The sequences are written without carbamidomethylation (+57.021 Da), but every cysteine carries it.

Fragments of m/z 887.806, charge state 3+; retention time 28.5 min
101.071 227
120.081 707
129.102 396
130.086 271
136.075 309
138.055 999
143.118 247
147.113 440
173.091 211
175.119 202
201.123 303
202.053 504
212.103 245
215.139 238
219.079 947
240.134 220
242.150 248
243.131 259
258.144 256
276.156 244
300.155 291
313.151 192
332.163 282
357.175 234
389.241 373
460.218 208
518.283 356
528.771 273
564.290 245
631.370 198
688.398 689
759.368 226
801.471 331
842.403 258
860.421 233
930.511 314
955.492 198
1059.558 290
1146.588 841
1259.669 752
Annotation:
* 147.113 = y1+
* 276.156 = y2+
* 389.241 = y3+
* 518.283 = y4+
* 631.370 = y5+
* 688.398 = y6+
* 801.471 = y7+
* 930.511 = y8+
* 1059.558 = y9+
* 1146.588 = y10+
* 1259.669 = y11+
* 219.079 = b2+
* 332.163 = b3+
* 460.218 = b4+
* 759.368 = b7+
* 860.421 = b8+
* 129.102 = y1-H2O+
* 130.086 = y1-NH3+
* 258.144 = y2-H2O+
* 842.403 = b8-H2O+
* 955.492 = b9-H2O+
* 173.091 = internal AT
* 201.123 = internal TV
* 215.139 = internal TL
* 242.150 = internal LQ
* 243.131 = internal EI
* 300.155 = internal DIA
* 357.175 = internal LQD
* 101.071 = immonium Q
Leading candidate: AM(+15.99)LQDIATLTAGTVISEEIGLELEK
Certainty: 90%
Alternatives: none in contention
Monoisotopic mass: 2660.3830 Da
Order not fixed by the main ion series: A1-M2, D5-A7, L9-V14

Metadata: Digest: trypsin. Acquisition: HCD on Q Exactive HF.